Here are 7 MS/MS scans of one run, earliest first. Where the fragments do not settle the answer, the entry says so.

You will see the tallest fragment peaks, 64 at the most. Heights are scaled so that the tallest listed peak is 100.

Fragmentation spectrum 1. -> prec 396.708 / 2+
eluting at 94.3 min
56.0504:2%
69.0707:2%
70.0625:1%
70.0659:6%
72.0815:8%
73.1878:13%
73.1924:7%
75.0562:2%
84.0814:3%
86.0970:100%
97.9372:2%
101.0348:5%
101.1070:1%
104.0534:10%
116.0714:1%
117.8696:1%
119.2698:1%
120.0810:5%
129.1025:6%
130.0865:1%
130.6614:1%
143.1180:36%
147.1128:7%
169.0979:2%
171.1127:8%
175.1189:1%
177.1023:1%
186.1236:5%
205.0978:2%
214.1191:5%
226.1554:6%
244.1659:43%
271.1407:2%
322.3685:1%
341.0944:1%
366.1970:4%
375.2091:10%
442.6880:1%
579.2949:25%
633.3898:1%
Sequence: [+43.0058]-GIGFMPK (confidence 0.85)
Intensity explained: 84% | Species: Nematostella vectensis | Precursor neutral mass: 791.401 Da
Labelled peaks:
56.0504:2% (?)
69.0707:2% (?)
70.0625:1% (?)
70.0659:6% (P immonium)
72.0815:8% (?)
73.1878:13% (?)
73.1924:7% (?)
75.0562:2% (?)
84.0814:3% (K-NH3 immonium)
86.0970:100% (L/I immonium)
97.9372:2% (?)
101.0348:5% (b(1))
101.1070:1% (K immonium)
104.0534:10% (M immonium)
116.0714:1% (?)
117.8696:1% (?)
119.2698:1% (?)
120.0810:5% (F immonium)
129.1025:6% (y(1)-H2O)
130.0865:1% (y(1)-NH3)
130.6614:1% (?)
143.1180:36% (internal-IG-CO)
147.1128:7% (y(1))
169.0979:2% (?)
171.1127:8% (internal-IG)
175.1189:1% (?)
177.1023:1% (internal-GF-CO)
186.1236:5% (a(2))
205.0978:2% (internal-GF)
214.1191:5% (b(2))
226.1554:6% (y(2)-H2O)
244.1659:43% (y(2))
271.1407:2% (b(3))
322.3685:1% (?)
341.0944:1% (?)
366.1970:4% (?)
375.2091:10% (y(3))
442.6880:1% (?)
579.2949:25% (y(5))
633.3898:1% (?)

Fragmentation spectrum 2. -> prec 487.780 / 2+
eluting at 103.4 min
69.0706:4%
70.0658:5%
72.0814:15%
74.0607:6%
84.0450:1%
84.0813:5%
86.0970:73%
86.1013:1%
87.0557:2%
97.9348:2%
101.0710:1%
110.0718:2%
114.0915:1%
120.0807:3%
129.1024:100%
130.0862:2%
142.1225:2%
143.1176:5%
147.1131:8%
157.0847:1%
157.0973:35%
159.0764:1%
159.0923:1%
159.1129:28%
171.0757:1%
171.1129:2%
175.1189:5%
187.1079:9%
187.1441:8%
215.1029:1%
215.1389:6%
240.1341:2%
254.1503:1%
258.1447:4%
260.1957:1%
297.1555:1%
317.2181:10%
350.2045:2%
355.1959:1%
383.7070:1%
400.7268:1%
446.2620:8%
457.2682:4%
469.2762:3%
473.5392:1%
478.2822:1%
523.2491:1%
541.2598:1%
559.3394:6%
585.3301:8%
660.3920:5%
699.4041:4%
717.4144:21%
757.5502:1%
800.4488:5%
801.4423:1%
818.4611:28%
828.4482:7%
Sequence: [+43.0058]-ITGTIEGLK (confidence 0.80)
Precursor neutral mass: 973.545 Da
Labelled peaks:
69.0706:4% (?)
70.0658:5% (?)
72.0814:15% (?)
74.0607:6% (T immonium)
84.0450:1% (E-H2O immonium)
84.0813:5% (K-NH3 immonium)
86.0970:73% (L/I immonium)
86.1013:1% (?)
87.0557:2% (?)
97.9348:2% (?)
101.0710:1% (?)
110.0718:2% (?)
114.0915:1% (?)
120.0807:3% (?)
129.1024:100% (a(1))
130.0862:2% (y(1)-NH3)
142.1225:2% (?)
143.1176:5% (internal-GL-CO)
147.1131:8% (y(1))
157.0847:1% (?)
157.0973:35% (b(1))
159.0764:1% (internal-TG)
159.0923:1% (?)
159.1129:28% (?)
171.0757:1% (?)
171.1129:2% (internal-GL)
175.1189:5% (?)
187.1079:9% (?)
187.1441:8% (internal-TI-CO)
215.1029:1% (?)
215.1389:6% (internal-TI)
240.1341:2% (b(2)-H2O)
254.1503:1% (?)
258.1447:4% (b(2))
260.1957:1% (y(2))
297.1555:1% (b(3)-H2O)
317.2181:10% (y(3))
350.2045:2% (y(7)-H2O^2)
355.1959:1% (?)
383.7070:1% (?)
400.7268:1% (y(8)-H2O^2)
446.2620:8% (y(4))
457.2682:4% (?)
469.2762:3% (?)
473.5392:1% (?)
478.2822:1% (?)
523.2491:1% (?)
541.2598:1% (?)
559.3394:6% (y(5))
585.3301:8% (?)
660.3920:5% (y(6))
699.4041:4% (y(7)-H2O)
717.4144:21% (y(7))
757.5502:1% (?)
800.4488:5% (y(8)-H2O)
801.4423:1% (y(8)-NH3)
818.4611:28% (y(8))
828.4482:7% (b(8))

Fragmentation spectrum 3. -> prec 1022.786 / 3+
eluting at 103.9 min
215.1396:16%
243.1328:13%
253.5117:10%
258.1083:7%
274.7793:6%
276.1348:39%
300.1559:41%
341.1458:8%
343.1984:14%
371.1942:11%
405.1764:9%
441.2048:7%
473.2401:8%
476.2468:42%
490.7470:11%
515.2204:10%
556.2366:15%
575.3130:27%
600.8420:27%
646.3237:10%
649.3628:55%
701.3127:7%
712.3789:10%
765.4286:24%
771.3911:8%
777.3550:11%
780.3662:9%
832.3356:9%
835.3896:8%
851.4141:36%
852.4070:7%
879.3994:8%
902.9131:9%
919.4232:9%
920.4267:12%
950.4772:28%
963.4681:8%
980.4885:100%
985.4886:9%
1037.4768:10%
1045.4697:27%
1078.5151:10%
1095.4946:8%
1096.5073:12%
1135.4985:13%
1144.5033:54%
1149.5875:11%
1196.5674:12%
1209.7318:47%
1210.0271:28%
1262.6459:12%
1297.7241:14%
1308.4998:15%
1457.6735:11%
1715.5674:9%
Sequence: LEGAFQMPSQQDFEEMTDPNGHVGNGTK as its M+2 isotope (confidence 0.90)
Intensity explained: 49% | Species: Nematostella vectensis | Precursor neutral mass: 3065.336 Da (M+2 peak)
Labelled peaks:
215.1396:16% (a(2))
243.1328:13% (b(2))
253.5117:10% (?)
258.1083:7% (internal-EGA)
274.7793:6% (?)
276.1348:39% (internal-FQ)
300.1559:41% (b(3))
341.1458:8% (?)
343.1984:14% (a(4))
371.1942:11% (b(4))
405.1764:9% (internal-EGAF)
441.2048:7% (?)
473.2401:8% (?)
476.2468:42% (y(5))
490.7470:11% (y(10)^2)
515.2204:10% (?)
556.2366:15% (internal-PSQQD)
575.3130:27% (y(6))
600.8420:27% (?)
646.3237:10% (b(6))
649.3628:55% (?)
701.3127:7% (?)
712.3789:10% (y(7))
765.4286:24% (?)
771.3911:8% (?)
777.3550:11% (b(7))
780.3662:9% (?)
832.3356:9% (?)
835.3896:8% (?)
851.4141:36% (?)
852.4070:7% (?)
879.3994:8% (?)
902.9131:9% (?)
919.4232:9% (?)
920.4267:12% (?)
950.4772:28% (?)
963.4681:8% (y(10)-NH3)
980.4885:100% (y(10))
985.4886:9% (?)
1037.4768:10% (?)
1045.4697:27% (?)
1078.5151:10% (?)
1095.4946:8% (?)
1096.5073:12% (?)
1135.4985:13% (y(21)-H2O^2)
1144.5033:54% (y(21)^2)
1149.5875:11% (?)
1196.5674:12% (y(12))
1209.7318:47% (?)
1210.0271:28% (y(22)^2)
1262.6459:12% (?)
1297.7241:14% (?)
1308.4998:15% (?)
1457.6735:11% (?)
1715.5674:9% (?)

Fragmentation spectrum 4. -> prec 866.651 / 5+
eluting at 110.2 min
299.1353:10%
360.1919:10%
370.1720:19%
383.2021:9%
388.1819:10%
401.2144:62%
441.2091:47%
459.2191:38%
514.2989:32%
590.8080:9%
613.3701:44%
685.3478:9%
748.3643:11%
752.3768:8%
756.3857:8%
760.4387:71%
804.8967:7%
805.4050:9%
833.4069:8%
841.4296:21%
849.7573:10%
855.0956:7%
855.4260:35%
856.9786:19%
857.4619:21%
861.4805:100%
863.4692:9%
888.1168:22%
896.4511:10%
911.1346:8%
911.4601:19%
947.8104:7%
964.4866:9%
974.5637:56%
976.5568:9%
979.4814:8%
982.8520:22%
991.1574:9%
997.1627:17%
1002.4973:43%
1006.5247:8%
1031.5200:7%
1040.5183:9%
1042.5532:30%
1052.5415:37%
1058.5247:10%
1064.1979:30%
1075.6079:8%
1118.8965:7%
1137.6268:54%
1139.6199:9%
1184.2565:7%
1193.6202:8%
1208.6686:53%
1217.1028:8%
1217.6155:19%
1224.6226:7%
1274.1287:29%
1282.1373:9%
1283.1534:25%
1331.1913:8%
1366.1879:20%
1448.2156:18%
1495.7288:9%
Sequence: ASQTAPQVLFSHKDPPRELQGTGASTGENIAYITFVLEPR as its M+3 isotope (confidence 0.75); else ASQTAPQ[+0.9840]VLFSHKDPPRELQGTGASTGENIAYITFVLEPR as its M+2 isotope (confidence 0.10)
A deamidated peptide is hard to tell from a heavier isotope of the unmodified one.
Species: Nematostella vectensis | Precursor neutral mass: 4328.219 Da (M+3 peak)
Labelled peaks (first sequence):
299.1353:10% (?)
360.1919:10% (?)
370.1720:19% (b(4)-H2O)
383.2021:9% (y(3)-H2O)
388.1819:10% (b(4))
401.2144:62% (y(3))
441.2091:47% (b(5)-H2O)
459.2191:38% (b(5))
514.2989:32% (y(4))
590.8080:9% (?)
613.3701:44% (y(5))
685.3478:9% (?)
748.3643:11% (?)
752.3768:8% (?)
756.3857:8% (?)
760.4387:71% (y(6))
804.8967:7% (?)
805.4050:9% (?)
833.4069:8% (?)
841.4296:21% (?)
849.7573:10% (?)
855.0956:7% (?)
855.4260:35% (?)
856.9786:19% (?)
857.4619:21% (?)
861.4805:100% (y(7))
863.4692:9% (?)
888.1168:22% (?)
896.4511:10% (y(16)-H2O^2)
911.1346:8% (?)
911.4601:19% (?)
947.8104:7% (?)
964.4866:9% (b(28)^3)
974.5637:56% (y(8))
976.5568:9% (?)
979.4814:8% (?)
982.8520:22% (?)
991.1574:9% (?)
997.1627:17% (?)
1002.4973:43% (b(29)^3)
1006.5247:8% (?)
1031.5200:7% (?)
1040.5183:9% (?)
1042.5532:30% (?)
1052.5415:37% (?)
1058.5247:10% (?)
1064.1979:30% (?)
1075.6079:8% (?)
1118.8965:7% (?)
1137.6268:54% (y(9))
1139.6199:9% (?)
1184.2565:7% (?)
1193.6202:8% (?)
1208.6686:53% (y(10))
1217.1028:8% (?)
1217.6155:19% (?)
1224.6226:7% (y(23)-H2O^2)
1274.1287:29% (?)
1282.1373:9% (?)
1283.1534:25% (?)
1331.1913:8% (?)
1366.1879:20% (?)
1448.2156:18% (?)
1495.7288:9% (?)

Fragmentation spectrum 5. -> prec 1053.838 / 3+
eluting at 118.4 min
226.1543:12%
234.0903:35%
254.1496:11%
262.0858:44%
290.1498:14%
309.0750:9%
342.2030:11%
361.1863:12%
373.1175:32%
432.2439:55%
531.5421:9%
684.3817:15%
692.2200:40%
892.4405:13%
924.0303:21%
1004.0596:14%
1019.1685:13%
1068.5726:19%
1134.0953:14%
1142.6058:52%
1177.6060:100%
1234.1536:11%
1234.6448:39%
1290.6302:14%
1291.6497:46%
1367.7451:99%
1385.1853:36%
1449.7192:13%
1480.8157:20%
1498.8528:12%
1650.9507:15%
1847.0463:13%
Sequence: C[+57.0215]TEGEDISMEC[+57.0215]PVGLIPKPGTLNLDGLDK as its M+1 isotope (confidence 0.90)
Intensity explained: 82% | Species: Nematostella vectensis | Precursor neutral mass: 3158.492 Da (M+1 peak)
Labelled peaks:
226.1543:12% (internal-PK)
234.0903:35% (a(2))
254.1496:11% (internal-PVG)
262.0858:44% (b(2))
290.1498:14% (?)
309.0750:9% (?)
342.2030:11% (?)
361.1863:12% (?)
373.1175:32% (b(3)-H2O)
432.2439:55% (y(4))
531.5421:9% (?)
684.3817:15% (y(13)^2)
692.2200:40% (b(6))
892.4405:13% (?)
924.0303:21% (y(18)^2)
1004.0596:14% (y(19)^2)
1019.1685:13% (?)
1068.5726:19% (y(20)^2)
1134.0953:14% (y(21)^2)
1142.6058:52% (y(11))
1177.6060:100% (y(22)^2)
1234.1536:11% (y(23)^2)
1234.6448:39% (y(23)^2 isotope)
1290.6302:14% (?)
1291.6497:46% (y(24)^2)
1367.7451:99% (y(13))
1385.1853:36% (?)
1449.7192:13% (?)
1480.8157:20% (y(14))
1498.8528:12% (?)
1650.9507:15% (y(16))
1847.0463:13% (y(18))

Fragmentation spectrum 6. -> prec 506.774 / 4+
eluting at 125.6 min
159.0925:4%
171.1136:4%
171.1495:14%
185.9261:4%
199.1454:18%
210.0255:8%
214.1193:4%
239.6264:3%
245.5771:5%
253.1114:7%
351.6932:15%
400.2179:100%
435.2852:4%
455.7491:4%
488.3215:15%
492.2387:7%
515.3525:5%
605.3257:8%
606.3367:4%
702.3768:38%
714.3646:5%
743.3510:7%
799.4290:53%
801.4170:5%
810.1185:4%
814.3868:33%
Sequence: unidentified
Precursor neutral mass: 2023.067 Da

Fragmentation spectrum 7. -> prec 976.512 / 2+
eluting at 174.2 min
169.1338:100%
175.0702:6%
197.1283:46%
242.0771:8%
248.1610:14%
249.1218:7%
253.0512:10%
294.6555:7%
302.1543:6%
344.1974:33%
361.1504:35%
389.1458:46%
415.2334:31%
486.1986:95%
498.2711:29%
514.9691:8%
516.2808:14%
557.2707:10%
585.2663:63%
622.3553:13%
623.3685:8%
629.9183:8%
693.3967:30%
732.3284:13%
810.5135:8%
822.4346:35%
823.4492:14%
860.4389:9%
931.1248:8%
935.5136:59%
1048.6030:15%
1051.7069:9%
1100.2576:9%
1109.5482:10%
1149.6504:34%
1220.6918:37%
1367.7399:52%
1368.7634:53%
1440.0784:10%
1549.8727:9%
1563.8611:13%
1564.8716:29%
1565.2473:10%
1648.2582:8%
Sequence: SN[-17.0265]GFPVFATIIEANFITK (confidence 0.70)
Precursor neutral mass: 1951.009 Da
Labelled peaks:
169.1338:100% (internal-PV-CO)
175.0702:6% (?)
197.1283:46% (internal-PV)
242.0771:8% (b(3))
248.1610:14% (y(2))
249.1218:7% (?)
253.0512:10% (?)
294.6555:7% (?)
302.1543:6% (?)
344.1974:33% (internal-FPV)
361.1504:35% (a(4))
389.1458:46% (b(4))
415.2334:31% (internal-PVFA)
486.1986:95% (b(5))
498.2711:29% (?)
514.9691:8% (?)
516.2808:14% (internal-PVFAT)
557.2707:10% (a(6))
585.2663:63% (b(6))
622.3553:13% (y(5))
623.3685:8% (?)
629.9183:8% (?)
693.3967:30% (y(6))
732.3284:13% (b(7))
810.5135:8% (?)
822.4346:35% (y(7))
823.4492:14% (?)
860.4389:9% (?)
931.1248:8% (?)
935.5136:59% (y(8))
1048.6030:15% (y(9))
1051.7069:9% (?)
1100.2576:9% (?)
1109.5482:10% (?)
1149.6504:34% (y(10))
1220.6918:37% (y(11))
1367.7399:52% (?)
1368.7634:53% (?)
1440.0784:10% (?)
1549.8727:9% (?)
1563.8611:13% (?)
1564.8716:29% (?)
1565.2473:10% (?)
1648.2582:8% (?)

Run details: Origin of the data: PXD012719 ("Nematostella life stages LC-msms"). The sample was sourced from Nematostella vectensis. The enzyme used for digestion was trypsin. Tandem mass spectra were obtained on Q Exactive by means of HCD fragmentation.